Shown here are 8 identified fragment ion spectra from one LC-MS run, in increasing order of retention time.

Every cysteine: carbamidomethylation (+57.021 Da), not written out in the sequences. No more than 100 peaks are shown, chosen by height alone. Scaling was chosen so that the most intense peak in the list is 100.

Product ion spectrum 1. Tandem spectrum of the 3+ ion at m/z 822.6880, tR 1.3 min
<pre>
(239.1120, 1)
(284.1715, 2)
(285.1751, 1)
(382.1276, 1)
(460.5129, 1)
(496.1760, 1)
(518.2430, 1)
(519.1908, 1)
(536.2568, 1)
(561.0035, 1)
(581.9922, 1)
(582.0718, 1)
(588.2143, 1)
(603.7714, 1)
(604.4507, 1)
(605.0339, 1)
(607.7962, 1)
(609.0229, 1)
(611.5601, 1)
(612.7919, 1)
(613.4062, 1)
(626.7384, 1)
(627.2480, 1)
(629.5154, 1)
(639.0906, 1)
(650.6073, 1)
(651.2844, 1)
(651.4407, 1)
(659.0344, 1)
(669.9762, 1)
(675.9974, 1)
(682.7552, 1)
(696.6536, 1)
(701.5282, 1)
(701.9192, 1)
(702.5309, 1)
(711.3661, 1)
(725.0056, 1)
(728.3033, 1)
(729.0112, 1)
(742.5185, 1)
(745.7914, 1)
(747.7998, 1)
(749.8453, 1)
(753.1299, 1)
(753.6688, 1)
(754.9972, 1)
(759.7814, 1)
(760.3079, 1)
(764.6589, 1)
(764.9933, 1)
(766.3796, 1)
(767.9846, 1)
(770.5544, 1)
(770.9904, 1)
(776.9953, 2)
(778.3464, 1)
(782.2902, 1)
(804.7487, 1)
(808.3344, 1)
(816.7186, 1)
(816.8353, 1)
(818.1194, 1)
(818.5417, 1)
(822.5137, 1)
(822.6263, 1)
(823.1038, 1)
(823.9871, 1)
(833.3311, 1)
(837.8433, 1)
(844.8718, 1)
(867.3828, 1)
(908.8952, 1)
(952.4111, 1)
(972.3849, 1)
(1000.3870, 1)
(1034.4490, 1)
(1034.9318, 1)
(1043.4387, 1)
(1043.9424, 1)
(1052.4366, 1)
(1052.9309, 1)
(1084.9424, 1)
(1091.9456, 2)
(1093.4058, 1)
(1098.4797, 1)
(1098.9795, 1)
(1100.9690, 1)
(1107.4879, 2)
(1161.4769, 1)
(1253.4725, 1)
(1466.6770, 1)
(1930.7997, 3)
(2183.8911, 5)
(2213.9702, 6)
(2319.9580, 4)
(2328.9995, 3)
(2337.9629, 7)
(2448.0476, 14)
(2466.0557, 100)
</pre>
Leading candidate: HDGEGHTHEHDHELALDHDHK
Probability correct: 90%
Intensity explained: 66%
Backbone bonds with an ion: 9 of 20
Explained peaks: y2 = 284.1715, y4 = 536.2568, y5 = 651.2844, y10(2+) = 607.7962, y12 = 1466.6770, y19 = 2213.9702, y19(2+) = 1107.4879, y20 = 2328.9995, b5 = 496.1760, b9 = 1000.3870, b11(2+) = 626.7384, b17 = 1930.7997, b19(2+) = 1091.9456, b20 = 2319.9580, y4-H2O = 518.2430, y15-NH3(2+) = 908.8952, y19-H2O(2+) = 1098.4797, a9 = 972.3849, p = 2466.0557, y2+i = 285.1751, y19-H2O(2+)+i = 1098.9795

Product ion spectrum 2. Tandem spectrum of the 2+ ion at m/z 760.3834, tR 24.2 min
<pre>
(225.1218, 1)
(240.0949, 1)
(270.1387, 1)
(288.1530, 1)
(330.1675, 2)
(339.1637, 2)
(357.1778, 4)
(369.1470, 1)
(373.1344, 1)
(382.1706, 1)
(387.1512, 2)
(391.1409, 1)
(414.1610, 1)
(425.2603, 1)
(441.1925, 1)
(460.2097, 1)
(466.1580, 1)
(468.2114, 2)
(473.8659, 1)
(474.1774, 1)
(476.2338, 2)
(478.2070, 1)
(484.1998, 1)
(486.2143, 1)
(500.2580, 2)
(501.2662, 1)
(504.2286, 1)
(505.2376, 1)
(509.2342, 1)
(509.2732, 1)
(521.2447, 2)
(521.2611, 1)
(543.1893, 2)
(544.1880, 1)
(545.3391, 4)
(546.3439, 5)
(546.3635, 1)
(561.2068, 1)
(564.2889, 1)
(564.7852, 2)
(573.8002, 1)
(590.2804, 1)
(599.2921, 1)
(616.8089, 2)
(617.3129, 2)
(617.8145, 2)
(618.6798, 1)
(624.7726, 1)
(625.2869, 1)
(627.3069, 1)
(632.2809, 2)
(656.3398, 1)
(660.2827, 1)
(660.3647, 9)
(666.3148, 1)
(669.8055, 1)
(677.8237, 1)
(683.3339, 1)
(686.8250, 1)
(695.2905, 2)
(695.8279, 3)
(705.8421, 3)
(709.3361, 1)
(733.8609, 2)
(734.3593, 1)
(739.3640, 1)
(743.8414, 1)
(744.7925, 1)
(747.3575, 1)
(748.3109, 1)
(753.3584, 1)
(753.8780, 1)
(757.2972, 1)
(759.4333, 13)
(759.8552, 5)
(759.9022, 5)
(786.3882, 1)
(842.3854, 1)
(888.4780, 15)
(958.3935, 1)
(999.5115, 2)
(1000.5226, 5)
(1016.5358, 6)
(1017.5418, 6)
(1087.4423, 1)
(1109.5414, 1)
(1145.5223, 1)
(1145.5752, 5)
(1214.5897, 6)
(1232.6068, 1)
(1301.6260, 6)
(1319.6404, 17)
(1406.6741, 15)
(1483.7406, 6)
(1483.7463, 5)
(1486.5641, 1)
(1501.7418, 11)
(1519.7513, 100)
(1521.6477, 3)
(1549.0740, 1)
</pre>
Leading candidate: LSSSEQEVDELKR
Probability correct: 99%
Intensity explained: 61%
Backbone bonds with an ion: 8 of 12
Source protein: Complement C1q-like protein 2 (LOC106577753, A0A1S3N7Z8)
Explained peaks: y4 = 545.3391, y5 = 660.3647, y7 = 888.4780, y8 = 1016.5358, y9 = 1145.5752, y10 = 1232.6068, y10(2+) = 616.8089, y11 = 1319.6404, y12 = 1406.6741, b3 = 288.1530, b5 = 504.2286, b6 = 632.2809, y8-NH3 = 999.5115, y8-NH3(2+) = 500.2580, y9-H2O(2+) = 564.2889, y10-H2O = 1214.5897, y11-H2O = 1301.6260, b4-H2O = 357.1778, b5-H2O = 486.2143, b8-H2O = 842.3854, b9-NH3 = 958.3935, b10-NH3 = 1087.4423, a5 = 476.2338, p = 1519.7513, int EQE = 387.1512, y10(2+)+i = 617.3129, y10(2+)+2i = 617.8145, y8+i = 1017.5418

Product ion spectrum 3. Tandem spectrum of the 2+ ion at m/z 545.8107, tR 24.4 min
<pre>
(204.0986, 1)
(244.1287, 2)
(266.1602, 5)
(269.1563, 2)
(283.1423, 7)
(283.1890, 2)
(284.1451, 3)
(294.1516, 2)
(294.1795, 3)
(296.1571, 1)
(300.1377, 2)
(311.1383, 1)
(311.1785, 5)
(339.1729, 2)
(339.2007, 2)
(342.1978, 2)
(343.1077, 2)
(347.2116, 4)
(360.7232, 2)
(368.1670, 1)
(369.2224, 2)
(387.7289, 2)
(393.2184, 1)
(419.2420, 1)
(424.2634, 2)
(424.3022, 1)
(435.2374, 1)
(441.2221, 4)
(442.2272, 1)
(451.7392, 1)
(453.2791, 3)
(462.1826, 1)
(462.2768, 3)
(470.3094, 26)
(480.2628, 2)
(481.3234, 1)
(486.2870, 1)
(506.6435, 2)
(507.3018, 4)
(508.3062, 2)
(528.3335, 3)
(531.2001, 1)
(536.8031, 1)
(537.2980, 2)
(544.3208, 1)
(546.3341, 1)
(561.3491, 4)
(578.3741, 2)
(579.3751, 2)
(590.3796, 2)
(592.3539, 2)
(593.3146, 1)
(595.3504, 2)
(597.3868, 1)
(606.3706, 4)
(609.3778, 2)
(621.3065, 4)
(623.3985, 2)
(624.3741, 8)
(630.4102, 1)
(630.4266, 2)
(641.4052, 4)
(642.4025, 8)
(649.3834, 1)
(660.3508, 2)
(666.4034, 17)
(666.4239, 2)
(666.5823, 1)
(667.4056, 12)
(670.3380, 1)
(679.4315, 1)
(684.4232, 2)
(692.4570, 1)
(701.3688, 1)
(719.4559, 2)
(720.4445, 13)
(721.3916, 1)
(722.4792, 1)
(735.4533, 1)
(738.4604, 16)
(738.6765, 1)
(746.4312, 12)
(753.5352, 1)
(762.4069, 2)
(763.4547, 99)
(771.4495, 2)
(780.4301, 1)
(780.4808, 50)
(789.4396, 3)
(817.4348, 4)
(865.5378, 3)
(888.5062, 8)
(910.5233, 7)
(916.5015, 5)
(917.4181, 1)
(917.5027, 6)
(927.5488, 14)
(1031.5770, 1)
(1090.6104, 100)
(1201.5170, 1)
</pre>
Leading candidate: YFPGRPVVR
Probability correct: 99%
Intensity explained: 67%
Backbone bonds with an ion: 5 of 8
Explained peaks: y4 = 470.3094, y7 = 780.4808, y8 = 927.5488, b2 = 311.1383, b5 = 621.3065, b7 = 817.4348, b8 = 916.5015, y4-NH3 = 453.2791, y5-NH3 = 609.3778, y6-NH3 = 666.4034, y7-NH3 = 763.4547, y8-NH3 = 910.5233, a2 = 283.1423, a5 = 593.3146, a7 = 789.4396, a8 = 888.5062, p-H2O(2+) = 536.8031, p-NH3(2+) = 537.2980, p = 1090.6104, int PGRPV = 507.3018, int PGRPVV = 606.3706, a2+i = 284.1451, int PGRPV+i = 508.3062, y6-NH3+i = 667.4056, b8+i = 917.5027

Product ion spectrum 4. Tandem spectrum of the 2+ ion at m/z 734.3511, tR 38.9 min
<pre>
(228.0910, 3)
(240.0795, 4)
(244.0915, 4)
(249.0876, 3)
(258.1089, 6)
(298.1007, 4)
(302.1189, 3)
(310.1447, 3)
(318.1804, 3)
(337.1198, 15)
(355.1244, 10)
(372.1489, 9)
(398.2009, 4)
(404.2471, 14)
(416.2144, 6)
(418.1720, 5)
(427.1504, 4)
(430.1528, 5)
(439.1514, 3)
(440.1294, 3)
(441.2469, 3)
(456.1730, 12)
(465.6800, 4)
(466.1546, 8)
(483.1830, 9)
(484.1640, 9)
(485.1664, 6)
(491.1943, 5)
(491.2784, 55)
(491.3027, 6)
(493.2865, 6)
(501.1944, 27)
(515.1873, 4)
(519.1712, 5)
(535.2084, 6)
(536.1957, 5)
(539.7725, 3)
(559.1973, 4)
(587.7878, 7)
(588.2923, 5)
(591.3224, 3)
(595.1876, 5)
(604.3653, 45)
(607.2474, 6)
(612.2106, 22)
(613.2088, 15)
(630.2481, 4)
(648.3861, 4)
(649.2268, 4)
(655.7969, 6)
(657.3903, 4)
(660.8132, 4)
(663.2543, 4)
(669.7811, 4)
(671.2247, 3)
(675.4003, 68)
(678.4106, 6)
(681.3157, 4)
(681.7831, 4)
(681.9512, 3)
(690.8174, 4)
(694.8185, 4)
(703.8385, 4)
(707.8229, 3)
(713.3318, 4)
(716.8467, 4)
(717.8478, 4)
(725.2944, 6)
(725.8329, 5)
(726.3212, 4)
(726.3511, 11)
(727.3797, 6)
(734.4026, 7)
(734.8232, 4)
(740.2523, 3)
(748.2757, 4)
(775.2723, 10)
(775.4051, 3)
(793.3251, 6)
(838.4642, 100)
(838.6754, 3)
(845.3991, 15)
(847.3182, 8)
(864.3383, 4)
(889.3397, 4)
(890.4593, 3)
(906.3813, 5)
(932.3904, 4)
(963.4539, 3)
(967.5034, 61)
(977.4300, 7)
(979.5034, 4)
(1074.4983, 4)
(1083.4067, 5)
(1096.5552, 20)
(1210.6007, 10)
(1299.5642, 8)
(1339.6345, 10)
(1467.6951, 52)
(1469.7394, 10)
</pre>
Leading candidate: AGENEEYAISGSLK
Probability correct: 99%
Intensity explained: 60%
Backbone bonds with an ion: 9 of 13
Explained peaks: y4 = 404.2471, y5 = 491.2784, y6 = 604.3653, y7 = 675.4003, y8 = 838.4642, y9 = 967.5034, y10 = 1096.5552, y11 = 1210.6007, y12 = 1339.6345, b3 = 258.1089, b4 = 372.1489, b5 = 501.1944, b6 = 630.2481, b8 = 864.3383, b9 = 977.4300, y7-H2O = 657.3903, y10-H2O(2+) = 539.7725, b4-NH3 = 355.1244, b5-H2O = 483.1830, b5-NH3 = 484.1640, b7-H2O = 775.2723, b8-NH3 = 847.3182, p-NH3(2+) = 725.8329, p = 1467.6951, int EN = 244.0915, int GENE = 430.1528, int NEEY = 536.1957, b5-NH3+i = 485.1664

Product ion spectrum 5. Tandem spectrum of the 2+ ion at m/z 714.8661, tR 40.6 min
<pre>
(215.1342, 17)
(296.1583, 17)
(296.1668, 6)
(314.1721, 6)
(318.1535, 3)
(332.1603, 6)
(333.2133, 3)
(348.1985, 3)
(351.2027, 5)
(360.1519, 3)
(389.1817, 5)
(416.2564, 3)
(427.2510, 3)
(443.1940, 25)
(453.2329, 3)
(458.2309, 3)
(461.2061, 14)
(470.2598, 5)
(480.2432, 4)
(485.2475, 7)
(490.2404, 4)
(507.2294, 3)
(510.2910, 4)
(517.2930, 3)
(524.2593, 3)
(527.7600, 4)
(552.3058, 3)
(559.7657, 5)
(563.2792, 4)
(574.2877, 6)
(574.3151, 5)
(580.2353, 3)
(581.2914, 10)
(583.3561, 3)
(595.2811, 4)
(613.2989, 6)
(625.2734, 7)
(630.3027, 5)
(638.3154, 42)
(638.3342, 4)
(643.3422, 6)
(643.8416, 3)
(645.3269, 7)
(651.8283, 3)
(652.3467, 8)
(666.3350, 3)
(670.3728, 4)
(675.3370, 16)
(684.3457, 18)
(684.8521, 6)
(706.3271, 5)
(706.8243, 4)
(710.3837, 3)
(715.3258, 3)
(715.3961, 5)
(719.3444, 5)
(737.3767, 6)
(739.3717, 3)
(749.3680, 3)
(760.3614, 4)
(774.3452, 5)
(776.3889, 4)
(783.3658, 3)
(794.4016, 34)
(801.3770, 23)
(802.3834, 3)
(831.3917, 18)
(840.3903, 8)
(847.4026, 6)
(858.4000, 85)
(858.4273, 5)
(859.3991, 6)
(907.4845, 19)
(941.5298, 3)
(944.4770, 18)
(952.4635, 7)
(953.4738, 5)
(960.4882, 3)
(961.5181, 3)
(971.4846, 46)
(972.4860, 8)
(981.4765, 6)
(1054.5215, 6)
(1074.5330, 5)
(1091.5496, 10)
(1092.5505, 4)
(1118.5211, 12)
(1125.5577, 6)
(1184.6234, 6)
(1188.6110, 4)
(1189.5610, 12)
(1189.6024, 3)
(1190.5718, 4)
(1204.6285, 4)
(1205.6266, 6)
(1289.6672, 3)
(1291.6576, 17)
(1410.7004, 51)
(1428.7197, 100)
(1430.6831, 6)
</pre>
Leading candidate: HSLFLADVNQER
Probability correct: 90%
Intensity explained: 22%
Backbone bonds with an ion: 8 of 11
Explained peaks: y5 = 645.3269, y6 = 760.3614, y7 = 831.3917, y8 = 944.4770, y9 = 1091.5496, y10 = 1204.6285, y11 = 1291.6576, b4 = 485.2475, b10 = 1125.5577, b10(2+) = 563.2792, y9-NH3 = 1074.5330, p = 1428.7197, y9+i = 1092.5505, y10+i = 1205.6266

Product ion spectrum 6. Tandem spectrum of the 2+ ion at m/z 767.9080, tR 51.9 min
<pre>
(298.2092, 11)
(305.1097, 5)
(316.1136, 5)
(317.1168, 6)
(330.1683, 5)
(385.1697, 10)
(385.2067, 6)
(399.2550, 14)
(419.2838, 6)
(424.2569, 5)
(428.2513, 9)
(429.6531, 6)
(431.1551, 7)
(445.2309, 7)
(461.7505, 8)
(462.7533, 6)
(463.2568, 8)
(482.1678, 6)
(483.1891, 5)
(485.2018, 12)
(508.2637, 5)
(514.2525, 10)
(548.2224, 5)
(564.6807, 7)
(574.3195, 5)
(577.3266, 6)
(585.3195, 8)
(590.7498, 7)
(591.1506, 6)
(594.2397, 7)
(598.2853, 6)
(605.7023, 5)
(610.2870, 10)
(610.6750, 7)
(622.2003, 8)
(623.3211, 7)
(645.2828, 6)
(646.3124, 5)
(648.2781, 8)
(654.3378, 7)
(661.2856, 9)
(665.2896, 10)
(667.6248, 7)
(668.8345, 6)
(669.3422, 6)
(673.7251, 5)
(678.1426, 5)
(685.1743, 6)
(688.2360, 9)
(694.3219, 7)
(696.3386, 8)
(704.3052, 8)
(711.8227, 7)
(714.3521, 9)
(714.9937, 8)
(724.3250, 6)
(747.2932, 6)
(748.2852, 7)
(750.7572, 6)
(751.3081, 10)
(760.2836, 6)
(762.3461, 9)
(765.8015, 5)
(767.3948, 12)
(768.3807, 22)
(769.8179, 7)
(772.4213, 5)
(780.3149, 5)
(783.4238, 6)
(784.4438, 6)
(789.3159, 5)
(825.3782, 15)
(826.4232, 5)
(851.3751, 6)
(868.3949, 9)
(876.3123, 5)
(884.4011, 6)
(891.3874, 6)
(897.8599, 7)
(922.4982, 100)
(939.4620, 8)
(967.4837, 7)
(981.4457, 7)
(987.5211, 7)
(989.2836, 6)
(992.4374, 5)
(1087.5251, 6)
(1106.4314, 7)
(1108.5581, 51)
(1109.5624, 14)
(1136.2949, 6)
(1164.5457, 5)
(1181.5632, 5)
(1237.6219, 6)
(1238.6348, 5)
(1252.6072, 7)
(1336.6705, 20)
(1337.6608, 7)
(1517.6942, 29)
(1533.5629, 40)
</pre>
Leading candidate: VVVEGEPTFTTVTR
Probability correct: 90%
Intensity explained: 29%
Backbone bonds with an ion: 5 of 13
Source protein: Periostin isoform X1 (postna, A0ABM3CHZ7)
Explained peaks: y5 = 577.3266, y8 = 922.4982, y8(2+) = 461.7505, y10 = 1108.5581, y11 = 1237.6219, y12 = 1336.6705, y12(2+) = 668.8345, b3 = 298.2092, y11-H2O(2+) = 610.2870, int EGE = 316.1136, int GEPT = 385.1697, int VVEG = 385.2067, y12(2+)+i = 669.3422, y10+i = 1109.5624, y11+i = 1238.6348

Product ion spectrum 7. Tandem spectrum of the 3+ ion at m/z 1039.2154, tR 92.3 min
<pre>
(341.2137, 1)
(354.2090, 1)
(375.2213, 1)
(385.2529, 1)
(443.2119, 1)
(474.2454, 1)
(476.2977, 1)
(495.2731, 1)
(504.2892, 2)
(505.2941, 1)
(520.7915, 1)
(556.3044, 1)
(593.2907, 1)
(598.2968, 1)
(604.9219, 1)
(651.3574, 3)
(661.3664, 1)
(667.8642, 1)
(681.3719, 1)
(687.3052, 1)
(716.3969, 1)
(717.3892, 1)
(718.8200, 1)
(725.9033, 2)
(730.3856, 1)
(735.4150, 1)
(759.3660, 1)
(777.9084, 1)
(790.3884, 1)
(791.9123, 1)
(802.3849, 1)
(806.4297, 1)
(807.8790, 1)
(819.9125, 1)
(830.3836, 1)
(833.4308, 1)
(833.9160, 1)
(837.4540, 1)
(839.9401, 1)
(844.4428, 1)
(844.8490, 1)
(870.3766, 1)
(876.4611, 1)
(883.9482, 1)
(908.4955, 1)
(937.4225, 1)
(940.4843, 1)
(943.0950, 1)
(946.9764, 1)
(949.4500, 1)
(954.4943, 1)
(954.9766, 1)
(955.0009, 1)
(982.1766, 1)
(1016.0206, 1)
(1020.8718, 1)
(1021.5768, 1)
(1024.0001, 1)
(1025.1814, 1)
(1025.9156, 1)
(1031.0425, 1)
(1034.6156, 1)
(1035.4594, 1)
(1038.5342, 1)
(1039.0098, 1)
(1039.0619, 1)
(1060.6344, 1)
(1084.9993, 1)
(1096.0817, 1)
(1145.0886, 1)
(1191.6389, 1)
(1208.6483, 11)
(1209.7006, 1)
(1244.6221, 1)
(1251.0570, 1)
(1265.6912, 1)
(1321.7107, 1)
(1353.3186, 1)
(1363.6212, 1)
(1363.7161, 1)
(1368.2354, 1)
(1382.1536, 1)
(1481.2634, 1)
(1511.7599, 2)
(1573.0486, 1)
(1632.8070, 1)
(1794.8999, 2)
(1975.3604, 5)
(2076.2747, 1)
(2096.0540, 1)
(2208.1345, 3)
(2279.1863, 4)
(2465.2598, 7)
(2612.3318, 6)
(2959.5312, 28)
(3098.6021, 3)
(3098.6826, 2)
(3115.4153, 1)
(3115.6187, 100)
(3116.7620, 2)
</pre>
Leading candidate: GVPHLFSVALSDNTLDQLPANVFSHAPLR
Probability correct: 90%
Intensity explained: 74%
Backbone bonds with an ion: 12 of 28
Explained peaks: y3 = 385.2529, y10(2+) = 556.3044, y11 = 1208.6483, y12(2+) = 661.3664, y20 = 2208.1345, y21 = 2279.1863, y23 = 2465.2598, y24 = 2612.3318, y27 = 2959.5312, b5 = 504.2892, b6 = 651.3574, b8 = 837.4540, b9 = 908.4955, b10 = 1021.5768, b16(2+) = 833.9160, b17 = 1794.8999, b18(2+) = 954.4943, b22(2+) = 1145.0886, y13-H2O(2+) = 716.3969, a5 = 476.2977, p = 3115.6187, int PHLFSV = 681.3719, b5+i = 505.2941, b18(2+)+i = 955.0009

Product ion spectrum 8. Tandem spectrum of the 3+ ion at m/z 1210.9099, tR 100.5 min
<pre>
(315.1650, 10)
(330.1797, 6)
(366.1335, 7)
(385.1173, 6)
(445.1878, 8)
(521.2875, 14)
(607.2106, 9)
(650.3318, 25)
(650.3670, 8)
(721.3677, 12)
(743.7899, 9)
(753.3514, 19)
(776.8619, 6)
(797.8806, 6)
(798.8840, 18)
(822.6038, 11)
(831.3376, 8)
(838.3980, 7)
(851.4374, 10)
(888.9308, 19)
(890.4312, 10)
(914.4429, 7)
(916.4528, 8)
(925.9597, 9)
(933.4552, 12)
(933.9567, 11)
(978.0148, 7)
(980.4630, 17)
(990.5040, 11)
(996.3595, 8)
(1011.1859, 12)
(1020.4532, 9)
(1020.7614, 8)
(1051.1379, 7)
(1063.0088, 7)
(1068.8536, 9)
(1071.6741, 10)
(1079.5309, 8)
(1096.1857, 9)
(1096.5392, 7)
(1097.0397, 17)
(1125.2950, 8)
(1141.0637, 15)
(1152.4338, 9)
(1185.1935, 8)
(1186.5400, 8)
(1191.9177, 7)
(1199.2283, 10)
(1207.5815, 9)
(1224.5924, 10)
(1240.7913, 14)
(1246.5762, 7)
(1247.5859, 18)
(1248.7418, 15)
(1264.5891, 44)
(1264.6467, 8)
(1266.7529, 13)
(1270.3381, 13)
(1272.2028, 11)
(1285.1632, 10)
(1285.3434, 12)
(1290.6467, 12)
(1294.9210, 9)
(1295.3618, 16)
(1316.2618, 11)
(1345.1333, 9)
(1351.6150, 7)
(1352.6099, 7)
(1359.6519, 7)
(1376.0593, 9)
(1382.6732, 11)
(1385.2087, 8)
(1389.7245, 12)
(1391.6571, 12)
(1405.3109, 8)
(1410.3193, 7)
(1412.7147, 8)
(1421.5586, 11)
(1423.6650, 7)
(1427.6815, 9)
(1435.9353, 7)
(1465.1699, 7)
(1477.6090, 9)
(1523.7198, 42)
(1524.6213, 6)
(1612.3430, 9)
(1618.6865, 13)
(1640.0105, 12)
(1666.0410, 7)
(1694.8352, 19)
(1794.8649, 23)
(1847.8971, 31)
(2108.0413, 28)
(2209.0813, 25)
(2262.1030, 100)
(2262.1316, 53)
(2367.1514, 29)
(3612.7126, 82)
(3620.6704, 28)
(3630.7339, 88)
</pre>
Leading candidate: QSIPNMEGYNLYIAVTALETASGDLEEAESTSVK
Probability correct: 90%
Intensity explained: 37%
Backbone bonds with an ion: 12 of 33
Explained peaks: y5 = 521.2875, y6 = 650.3318, y7 = 721.3677, y11 = 1207.5815, y12 = 1264.5891, y13 = 1351.6150, b9 = 1020.4532, b11 = 1247.5859, b13 = 1523.7198, b16 = 1794.8649, b19 = 2108.0413, b20 = 2209.0813, b22 = 2367.1514, y12-H2O = 1246.5762, y15-H2O(2+) = 753.3514, b17-H2O = 1847.8971, b21-H2O = 2262.1030, p = 3630.7339, y13+i = 1352.6099

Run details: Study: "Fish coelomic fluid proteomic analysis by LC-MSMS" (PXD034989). Digest: trypsin. Measured on timsTOF Pro.